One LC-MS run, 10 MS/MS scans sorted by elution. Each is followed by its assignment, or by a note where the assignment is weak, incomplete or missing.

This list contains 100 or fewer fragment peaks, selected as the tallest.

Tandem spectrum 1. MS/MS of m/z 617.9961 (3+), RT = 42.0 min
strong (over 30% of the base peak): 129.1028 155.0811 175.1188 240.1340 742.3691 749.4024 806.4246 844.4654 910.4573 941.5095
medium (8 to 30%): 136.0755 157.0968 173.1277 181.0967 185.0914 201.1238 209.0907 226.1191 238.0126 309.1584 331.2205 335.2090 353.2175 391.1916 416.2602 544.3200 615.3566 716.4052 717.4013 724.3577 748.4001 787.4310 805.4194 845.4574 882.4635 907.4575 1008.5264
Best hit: ERDLIDPAPGATAQGIAR as its M+1 isotope
Assignment confidence: near certain, 99%
Mods: none | Backbone bonds with an ion: 9 of 17
Ion assignments: 175.1188 -> y1 +R, 416.2602 -> y4 +GIA, 544.3200 -> y5 +Q, 615.3566 -> y6 +A, 716.4052 -> y7 +T, 787.4310 -> y8 +A, 844.4654 -> y9 +G, 941.5095 -> y10 +P, 742.3691 -> b6, 910.4573 -> b8 +PA, 717.4013 -> y15-17^2, 724.3577 -> b6-18, 882.4635 -> a8, 155.0811 -> int(PG), 226.1191 -> int(APG)

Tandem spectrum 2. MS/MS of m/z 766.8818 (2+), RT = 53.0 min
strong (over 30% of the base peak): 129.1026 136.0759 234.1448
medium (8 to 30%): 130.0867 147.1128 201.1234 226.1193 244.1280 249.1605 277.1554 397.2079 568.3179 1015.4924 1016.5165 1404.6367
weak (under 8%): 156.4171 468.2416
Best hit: KDWSYDGIVAYSK as its M+1 isotope
Assignment confidence: near certain, 99%
Mods: none | Backbone bonds with an ion: 6 of 12
Ion assignments: 147.1128 -> y1 +K, 234.1448 -> y2 +S, 397.2079 -> y3 +Y, 468.2416 -> y4 +A, 1015.4924 -> y9, 244.1280 -> b2 +KD, 129.1026 -> y1-18, 130.0867 -> y1-17, 226.1193 -> b2-18, 136.0759 -> imm. Y

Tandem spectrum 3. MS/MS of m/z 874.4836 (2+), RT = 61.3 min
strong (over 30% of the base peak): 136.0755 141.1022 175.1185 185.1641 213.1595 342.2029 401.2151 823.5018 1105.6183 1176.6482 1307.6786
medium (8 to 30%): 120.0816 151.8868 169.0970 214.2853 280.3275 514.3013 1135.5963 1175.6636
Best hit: VLEVMAGSHPIVLPER as its M+1 isotope
Assignment confidence: very likely, 90%
Mods: none | Backbone bonds with an ion: 7 of 15
Ion assignments: 175.1185 -> y1 +R, 401.2151 -> y3 +PE, 514.3013 -> y4 +L, 823.5018 -> y7 +PIV, 1175.6636 -> y11, 213.1595 -> b2 +VL, 342.2029 -> b3 +E, 185.1641 -> a2

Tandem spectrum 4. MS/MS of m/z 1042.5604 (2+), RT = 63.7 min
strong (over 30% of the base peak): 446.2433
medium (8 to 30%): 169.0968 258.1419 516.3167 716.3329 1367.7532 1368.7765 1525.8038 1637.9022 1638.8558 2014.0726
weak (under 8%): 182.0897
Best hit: SVAYHGTPQGALAITGIPAMK as its M+1 isotope
Assignment confidence: toss-up, 60%
Also possible: something unlisted - toss-up, 40%
Ion assignments: 446.2433 -> y4, 1367.7532 -> y14, 258.1419 -> b3 +SVA, 716.3329 -> b7, 169.0968 -> b2-18

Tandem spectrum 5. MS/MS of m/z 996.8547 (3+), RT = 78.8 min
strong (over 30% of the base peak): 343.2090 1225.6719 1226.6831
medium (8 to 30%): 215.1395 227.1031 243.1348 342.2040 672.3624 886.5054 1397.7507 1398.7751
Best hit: IEGTATANAHAPGGIEVTAPEITLLSEPAR as its M+2 isotope
Assignment confidence: toss-up, 45%
Also possible: IEGTATAN[Deamidated]AHAPGGIEVTAPEITLLSEPAR as its M+1 isotope - long shot, 15%; something unlisted - toss-up, 40%
Ion assignments for the first candidate: 343.2090 -> y3 +PAR, 672.3624 -> y6 +LSE, 886.5054 -> y8 +TL, 1225.6719 -> y11 +PEI, 1397.7507 -> y13 +TA, 243.1348 -> b2 +IE, 215.1395 -> a2, 227.1031 -> int(PE), 342.2040 -> int(IEV), 1226.6831 -> y11 iso1

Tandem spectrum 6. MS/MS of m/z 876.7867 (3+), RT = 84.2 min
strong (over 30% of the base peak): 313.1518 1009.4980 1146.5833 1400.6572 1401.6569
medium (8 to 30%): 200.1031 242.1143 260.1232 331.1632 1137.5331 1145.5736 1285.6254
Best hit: SATAVAEARAEIDDLLAAEGRENVR as its M+1 isotope
Assignment confidence: toss-up, 60%
Also possible: something unlisted - toss-up, 40%
Ion assignments: 260.1232 -> b3 +SAT, 331.1632 -> b4 +A, 1285.6254 -> b13, 1400.6572 -> b14 +D, 242.1143 -> b3-18, 313.1518 -> b4-18, 1401.6569 -> b14 iso1

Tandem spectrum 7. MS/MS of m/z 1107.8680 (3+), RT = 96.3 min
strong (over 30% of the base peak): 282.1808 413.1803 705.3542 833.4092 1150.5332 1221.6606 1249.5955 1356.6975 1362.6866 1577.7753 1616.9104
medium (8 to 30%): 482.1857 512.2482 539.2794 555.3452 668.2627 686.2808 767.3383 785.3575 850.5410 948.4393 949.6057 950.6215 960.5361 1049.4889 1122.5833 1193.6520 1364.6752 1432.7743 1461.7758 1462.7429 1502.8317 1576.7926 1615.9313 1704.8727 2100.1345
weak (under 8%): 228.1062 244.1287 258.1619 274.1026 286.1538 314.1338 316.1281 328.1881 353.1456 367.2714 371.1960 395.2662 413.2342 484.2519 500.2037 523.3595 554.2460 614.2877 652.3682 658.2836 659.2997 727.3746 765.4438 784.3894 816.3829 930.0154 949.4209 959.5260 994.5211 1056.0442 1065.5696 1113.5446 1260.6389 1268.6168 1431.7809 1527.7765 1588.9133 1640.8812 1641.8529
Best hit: EGSPEWVFYDGPPFAN[Deamidated]GLPHYGHLLTGYAK as its M+1 isotope
Assignment confidence: very likely, 90%
Mods: deamidation on N16 | Backbone bonds with an ion: 13 of 29
Ion assignments: 539.2794 -> y5, 652.3682 -> y6 +L, 765.4438 -> y7 +L, 959.5260 -> y9 +GH, 1122.5833 -> y10 +Y, 1356.6975 -> y12 +PH, 1641.8529 -> y15 +N[Deamidated]GL, 1056.0442 -> y20^2, 1113.5446 -> y21^2 +D, 1268.6168 -> y23^2 +FY, 274.1026 -> b3 +EGS, 500.2037 -> b5 +PE, 686.2808 -> b6 +W, 785.3575 -> b7 +V, 353.1456 -> b4-18, 482.1857 -> b5-18, 668.2627 -> b6-18, 767.3383 -> b7-18, 658.2836 -> a6, 960.5361 -> y9 iso1

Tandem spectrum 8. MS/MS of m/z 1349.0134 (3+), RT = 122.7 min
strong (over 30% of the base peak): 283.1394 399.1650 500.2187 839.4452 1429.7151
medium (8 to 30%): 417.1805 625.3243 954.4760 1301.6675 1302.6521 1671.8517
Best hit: ETWTPGQPVLISDHINLTADSPLEGATFVDLTDLYSK as its M+1 isotope
Assignment confidence: toss-up, 55%
Also possible: something unlisted - toss-up, 45%
Ion assignments: 625.3243 -> y5, 839.4452 -> y7 +LT, 954.4760 -> y8 +D, 1301.6675 -> y11 +TFV, 1429.7151 -> y13 +GA, 1671.8517 -> y15 +LE, 417.1805 -> b3 +ETW, 399.1650 -> b3-18, 500.2187 -> b4-18, 283.1394 -> int(PGQ)

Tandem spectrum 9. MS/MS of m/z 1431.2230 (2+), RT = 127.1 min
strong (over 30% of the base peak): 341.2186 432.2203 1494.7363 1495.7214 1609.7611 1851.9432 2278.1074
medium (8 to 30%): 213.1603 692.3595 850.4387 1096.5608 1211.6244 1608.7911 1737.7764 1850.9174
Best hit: IVQVGSPSEIIENPADDFVSAFIGAER as its M+1 isotope
Assignment confidence: likely, 65%
Also possible: IVQVGSPSEIIEN[Deamidated]PADDFVSAFIGAER - long shot, 20%
Ion assignments for the first candidate: 432.2203 -> y4, 692.3595 -> y6 +FI, 850.4387 -> y8 +SA, 1096.5608 -> y10 +FV, 1211.6244 -> y11 +D, 1494.7363 -> y14 +PAD, 1608.7911 -> y15 +N, 1737.7764 -> y16 +E, 1850.9174 -> y17 +I, 213.1603 -> b2 +IV, 341.2186 -> b3 +Q

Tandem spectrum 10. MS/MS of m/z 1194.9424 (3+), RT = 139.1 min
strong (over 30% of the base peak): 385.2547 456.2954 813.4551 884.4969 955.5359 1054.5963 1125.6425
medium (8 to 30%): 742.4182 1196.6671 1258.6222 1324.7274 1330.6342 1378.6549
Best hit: GAEVADELGGLFVAADVTNAEEVQAAVAAAQSAAPLR as its M+1 isotope
Assignment confidence: likely, 80%
Also possible: GAEVADELGGLFVAADVTN[Deamidated]AEEVQAAVAAAQSAAPLR - long shot, 10%
Ion assignments for the first candidate: 385.2547 -> y3 +PLR, 456.2954 -> y4 +A, 742.4182 -> y7 +QSA, 813.4551 -> y8 +A, 884.4969 -> y9 +A, 955.5359 -> y10 +A, 1054.5963 -> y11 +V, 1125.6425 -> y12 +A, 1196.6671 -> y13 +A, 1324.7274 -> y14 +Q, 1258.6222 -> b13

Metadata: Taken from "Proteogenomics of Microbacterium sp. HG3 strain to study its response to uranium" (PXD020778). Source species: Microbacterium sp. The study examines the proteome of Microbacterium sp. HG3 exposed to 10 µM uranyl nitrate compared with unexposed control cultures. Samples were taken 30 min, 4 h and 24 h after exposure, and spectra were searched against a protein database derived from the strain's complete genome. Experimental condition: strain: HG3. The sample was digested using trypsin. For these measurements the instrument was Q Exactive HF.